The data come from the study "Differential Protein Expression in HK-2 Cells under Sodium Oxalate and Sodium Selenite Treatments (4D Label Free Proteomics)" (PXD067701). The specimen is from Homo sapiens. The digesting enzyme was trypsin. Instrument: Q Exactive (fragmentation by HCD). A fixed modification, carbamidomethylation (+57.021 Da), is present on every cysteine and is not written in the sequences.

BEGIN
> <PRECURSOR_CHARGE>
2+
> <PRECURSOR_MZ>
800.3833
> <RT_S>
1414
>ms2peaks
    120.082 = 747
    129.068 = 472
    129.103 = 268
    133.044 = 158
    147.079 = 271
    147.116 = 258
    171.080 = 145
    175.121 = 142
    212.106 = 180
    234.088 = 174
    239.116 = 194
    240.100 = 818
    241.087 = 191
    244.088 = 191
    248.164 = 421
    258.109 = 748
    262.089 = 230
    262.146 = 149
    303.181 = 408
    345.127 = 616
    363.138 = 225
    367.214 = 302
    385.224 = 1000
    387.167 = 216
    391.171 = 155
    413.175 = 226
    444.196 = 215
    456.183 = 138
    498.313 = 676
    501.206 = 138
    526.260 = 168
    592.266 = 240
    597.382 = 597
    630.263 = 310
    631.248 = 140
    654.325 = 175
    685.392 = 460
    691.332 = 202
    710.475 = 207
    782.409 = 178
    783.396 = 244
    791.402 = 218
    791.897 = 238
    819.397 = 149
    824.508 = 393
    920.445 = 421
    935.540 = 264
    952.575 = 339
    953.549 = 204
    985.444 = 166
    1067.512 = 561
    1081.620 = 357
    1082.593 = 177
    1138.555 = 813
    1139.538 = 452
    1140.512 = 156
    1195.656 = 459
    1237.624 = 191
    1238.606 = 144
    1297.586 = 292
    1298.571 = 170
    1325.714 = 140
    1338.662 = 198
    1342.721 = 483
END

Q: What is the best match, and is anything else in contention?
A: CTTVAFTQVNSEDK
Chance of being right: 0.99

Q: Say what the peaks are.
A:
1138.555: y10
120.082: imm(F)
345.127: b3-H2O
1067.512: y9
920.445: y8
129.103: y1-H2O
147.116: y1
592.266: y5
262.089: b2
363.138: b3
444.196: b4-H2O
691.332: y6
1338.662: y12
1237.624: y11
133.044: a1
819.397: y7
262.146: y2

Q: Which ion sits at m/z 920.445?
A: m/z: 920.445 | Ion: y8 | Description: the last 8 residues (TQVNSEDK), charge 1+

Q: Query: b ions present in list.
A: b2 and b3.

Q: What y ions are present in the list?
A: y1, y2, y5, y6, y7, y8, y9, y10, y11 and y12.

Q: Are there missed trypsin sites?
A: Zero missed sites.